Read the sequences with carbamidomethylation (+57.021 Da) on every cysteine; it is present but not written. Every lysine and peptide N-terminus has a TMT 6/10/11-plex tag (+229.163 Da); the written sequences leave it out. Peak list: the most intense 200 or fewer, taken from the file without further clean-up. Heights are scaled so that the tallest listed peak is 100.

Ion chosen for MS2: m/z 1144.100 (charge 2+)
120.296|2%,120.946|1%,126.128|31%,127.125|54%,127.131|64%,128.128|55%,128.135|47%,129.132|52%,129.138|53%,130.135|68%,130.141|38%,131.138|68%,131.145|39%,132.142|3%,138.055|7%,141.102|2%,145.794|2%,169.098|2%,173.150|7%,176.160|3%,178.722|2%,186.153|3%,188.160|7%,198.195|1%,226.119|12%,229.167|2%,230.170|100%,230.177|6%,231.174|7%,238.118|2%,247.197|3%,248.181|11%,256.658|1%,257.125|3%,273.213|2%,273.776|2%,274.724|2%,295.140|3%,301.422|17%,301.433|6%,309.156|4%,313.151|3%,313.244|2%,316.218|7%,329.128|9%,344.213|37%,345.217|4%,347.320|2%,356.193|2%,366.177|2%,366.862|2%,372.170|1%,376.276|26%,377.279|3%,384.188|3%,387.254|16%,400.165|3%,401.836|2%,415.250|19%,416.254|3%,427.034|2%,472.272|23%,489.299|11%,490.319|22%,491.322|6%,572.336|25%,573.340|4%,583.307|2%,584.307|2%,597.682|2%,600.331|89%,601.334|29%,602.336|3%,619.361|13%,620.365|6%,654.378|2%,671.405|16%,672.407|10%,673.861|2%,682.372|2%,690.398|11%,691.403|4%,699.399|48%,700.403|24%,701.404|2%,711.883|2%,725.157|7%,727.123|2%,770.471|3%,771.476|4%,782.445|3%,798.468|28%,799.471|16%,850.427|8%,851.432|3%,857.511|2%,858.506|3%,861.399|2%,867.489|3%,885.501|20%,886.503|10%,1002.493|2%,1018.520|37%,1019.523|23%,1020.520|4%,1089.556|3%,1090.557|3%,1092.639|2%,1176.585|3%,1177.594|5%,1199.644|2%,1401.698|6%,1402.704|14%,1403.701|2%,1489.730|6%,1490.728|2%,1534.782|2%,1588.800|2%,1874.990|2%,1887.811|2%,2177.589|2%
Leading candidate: NAGQVVSPQSAPACAENK picked at isotope +1, probability 0.50 / NAGQVVSPQ(+0.98)SAPACAENK, probability 0.35
Either deamidation, or the instrument picked a heavier isotope.
Protein match: Sodium-driven chloride bicarbonate exchanger (Slc4a10, Q5DTL9); Position in protein: 255-272; Species: Mus musculus; Neutral mass: 2286.185 Da (M+1 peak)
Labelled peaks, assuming the first:
- y1, 376.28
- y2, 490.32
- y3, 619.36
- y4, 690.40
- y5, 850.43
- y7, 1018.52
- y8, 1089.56
- y9, 1176.59
- y11, 1401.70
- b1, 344.21
- b2, 415.25
- b3, 472.27
- b4, 600.33
- b5, 699.40
- b6, 798.47
- b7, 885.50
- b4-NH3, 583.31
- b5-NH3, 682.37
- b7-H2O, 867.49
- a1, 316.22
- a2, 387.25
- a4, 572.34
- a5, 671.41
- a6, 770.47
- int AP-CO, 141.10
- int AP, 169.10
- int PQ, 226.12
- int AGQ, 257.13
- int SPQ-H2O, 295.14
- int SPQ, 313.15
- int PAC, 329.13
- int AGQV, 356.19
- int PQSA, 384.19
- int APAC, 400.17
- tag ion, 230.17
- reporter ion, 126.13
- reporter ion, 127.13
- reporter ion, 127.13
- reporter ion, 128.13
- reporter ion, 128.14
- reporter ion, 129.13
- reporter ion, 129.14
- reporter ion, 130.14
- reporter ion, 130.14
- reporter ion, 131.14
- reporter ion, 131.15
- reporter ion iso1, 132.14
- tag ion iso1, 231.17
- b1 iso1, 345.22
- y1 iso1, 377.28
- b2 iso1, 416.25
- y2 iso1, 491.32
- a4 iso1, 573.34
- b4-NH3 iso1, 584.31
- b4 iso1, 601.33
- b4 iso2, 602.34
- y3 iso1, 620.37
- a5 iso1, 672.41
- y4 iso1, 691.40
- b5 iso1, 700.40
- b5 iso2, 701.40
- a6 iso1, 771.48
- b6 iso1, 799.47
- y5 iso1, 851.43
- b7 iso1, 886.50
- y7 iso1, 1019.52
- y7 iso2, 1020.52
- y8 iso1, 1090.56
- y9 iso1, 1177.59
- y11 iso1, 1402.70
- y11 iso2, 1403.70

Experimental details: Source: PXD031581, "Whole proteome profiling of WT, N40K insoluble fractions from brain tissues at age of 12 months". The sample under study is from Mus musculus. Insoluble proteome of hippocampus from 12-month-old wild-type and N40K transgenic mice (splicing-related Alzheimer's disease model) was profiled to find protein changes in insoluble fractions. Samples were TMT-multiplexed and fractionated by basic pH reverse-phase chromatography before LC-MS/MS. Recorded for this sample: run type: fraction series; material: hippocampus; time: 12 months of age; extract: RIPA-insoluble fraction (8 M urea, 2% SDS); tmt mix: wild type and N40K transgenic; fraction: 35. Enzyme: trypsin. MS/MS on Q Exactive HF, fragmentation by HCD.